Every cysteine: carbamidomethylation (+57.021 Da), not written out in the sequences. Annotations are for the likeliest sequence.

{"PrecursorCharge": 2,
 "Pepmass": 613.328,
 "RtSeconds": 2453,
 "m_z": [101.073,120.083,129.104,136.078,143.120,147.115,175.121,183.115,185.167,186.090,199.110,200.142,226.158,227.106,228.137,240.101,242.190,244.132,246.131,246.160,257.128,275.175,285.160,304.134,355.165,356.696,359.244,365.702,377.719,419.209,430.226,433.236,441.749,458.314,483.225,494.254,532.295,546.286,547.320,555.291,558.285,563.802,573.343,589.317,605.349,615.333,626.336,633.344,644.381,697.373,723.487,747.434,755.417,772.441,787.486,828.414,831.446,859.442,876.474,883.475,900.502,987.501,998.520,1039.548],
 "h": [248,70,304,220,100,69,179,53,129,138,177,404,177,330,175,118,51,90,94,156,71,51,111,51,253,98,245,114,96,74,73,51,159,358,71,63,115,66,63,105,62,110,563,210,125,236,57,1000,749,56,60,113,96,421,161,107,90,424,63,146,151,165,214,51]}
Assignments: 147.115 y1 +K; 275.175 y3 +AG; 626.336 y6 +HVD; 697.373 y7 +A; 828.414 y8 +M; 998.520 y10 +GI; 228.137 b2 +NI; 285.160 b3 +G; 129.104 y1-H2O; 200.142 a2
Best hit: NIGIMAHVDAGK
Certainty: 90%
Lower-ranked matches: nothing close
Mods: none
Elemental formula: C52H88N16O16S
Calculated monoisotopic mass: 1224.6285 Da
Share of listed intensity explained: 14%
Bond coverage: 7 of 11
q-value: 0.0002
Order not shown by the fragments: N1-I2, H7-D9, A10-G11
Further peaks fit a co-eluting peptide: ANYESLGLTEK, charge 2, m/z 612.82; its peaks: 186.090 b2; 547.320 y5; 747.434 y7; 876.474 y8; 1039.548 y9

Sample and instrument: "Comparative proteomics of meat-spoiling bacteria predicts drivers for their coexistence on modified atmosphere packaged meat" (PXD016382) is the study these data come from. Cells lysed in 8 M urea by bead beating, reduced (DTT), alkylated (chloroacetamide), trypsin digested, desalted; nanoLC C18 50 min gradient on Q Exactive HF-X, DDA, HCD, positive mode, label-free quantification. Sample details: material: bacterial cells; medium: meat simulation medium; time: exponential growth phase. For digestion, trypsin was used. Mass spectrometer: Q Exactive HF-X. Fragmentation method: HCD.